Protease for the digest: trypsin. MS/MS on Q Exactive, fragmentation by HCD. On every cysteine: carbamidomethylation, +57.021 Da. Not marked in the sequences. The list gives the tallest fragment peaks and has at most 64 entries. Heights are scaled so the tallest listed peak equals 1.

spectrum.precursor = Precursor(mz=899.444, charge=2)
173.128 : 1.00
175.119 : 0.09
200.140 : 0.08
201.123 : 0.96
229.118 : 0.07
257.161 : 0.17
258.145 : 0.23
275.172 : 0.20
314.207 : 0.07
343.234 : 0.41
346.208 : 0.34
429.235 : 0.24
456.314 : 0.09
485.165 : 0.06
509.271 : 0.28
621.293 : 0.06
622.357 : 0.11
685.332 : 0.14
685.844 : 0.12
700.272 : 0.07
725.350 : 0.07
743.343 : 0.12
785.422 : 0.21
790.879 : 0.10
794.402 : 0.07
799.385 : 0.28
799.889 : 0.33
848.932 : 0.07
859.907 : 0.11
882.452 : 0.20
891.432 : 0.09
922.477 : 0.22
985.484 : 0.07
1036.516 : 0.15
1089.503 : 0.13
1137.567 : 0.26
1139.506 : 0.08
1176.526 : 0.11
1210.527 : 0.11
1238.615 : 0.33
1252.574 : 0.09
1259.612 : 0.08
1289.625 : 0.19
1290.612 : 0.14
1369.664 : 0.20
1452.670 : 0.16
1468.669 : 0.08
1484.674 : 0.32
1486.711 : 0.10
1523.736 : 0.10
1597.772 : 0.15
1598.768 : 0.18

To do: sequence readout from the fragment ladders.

The precursor sits at m/z 899.444 with charge 2+, so the neutral mass is 1796.873 Da.

y-ion series, C-terminus onward, starting at 19.018 (water plus a proton):
y2 275.172: +256.154 = tentatively K + Q, order unknown
y3 346.208: +71.036 = A
y4 509.271: +163.063 = Y
y5 622.357: +113.086 = L/I
y6 785.422: +163.065 = Y
y7 922.477: +137.055 = H
y8 1036.516: +114.039 = N
y9 1137.567: +101.051 = T
y10 1238.615: +101.048 = T
y11 1369.664: +131.049 = M
y12 1484.674: +115.010 = D
y13 1597.772: +113.098 = L/I
From the end of the y ladder to the whole peptide (MH+): 200.11 = tentatively L/I + S, or T + V, order unknown

b ladder from the N-terminus, baseline proton = 1.007:
b2 201.123: +200.116 = tentatively L/I + S, or T + V, order unknown
b3 314.207: +113.084 = L/I
b4 429.235: +115.028 = D
b 1176.526: +747.291 = an unread stretch
b 1289.625: +113.099 = L/I
b 1452.670: +163.045 = Y
From the last b ion up to MH+ less water: 327.20 = an unread stretch

Together the steps give <gap 200.116>LDMTTNHYLYA<gap 256.154>, with each open stretch written as its mass. L stands for leucine or isoleucine, which have the same mass.

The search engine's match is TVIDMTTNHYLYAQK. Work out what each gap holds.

TV weighs 200.116, for the gap of 200.116.
QK weighs 256.154, for the gap of 256.154.
Its calculated mass is 1796.877 Da, and the precursor gives 1796.873.

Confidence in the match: 99%
Explained peaks:
275.172  y(2)
346.208  y(3)
509.271  y(4)
622.357  y(5)
785.422  y(6)
922.477  y(7)
1036.516  y(8)
1137.567  y(9)
1238.615  y(10)
1369.664  y(11)
685.332  y(11)²⁺
1484.674  y(12)
1597.772  y(13)
799.385  y(13)²⁺
848.932  y(14)²⁺
201.123  b(2)
314.207  b(3)
429.235  b(4)
1176.526  b(10)
1289.625  b(11)
1452.670  b(12)
1523.736  b(13)
257.161  y(2)-H2O
258.145  y(2)-NH3
790.879  y(13)-NH3²⁺
173.128  a(2)
229.118  internal-ID
799.889  y(13)²⁺ isotope
1598.768  y(13) isotope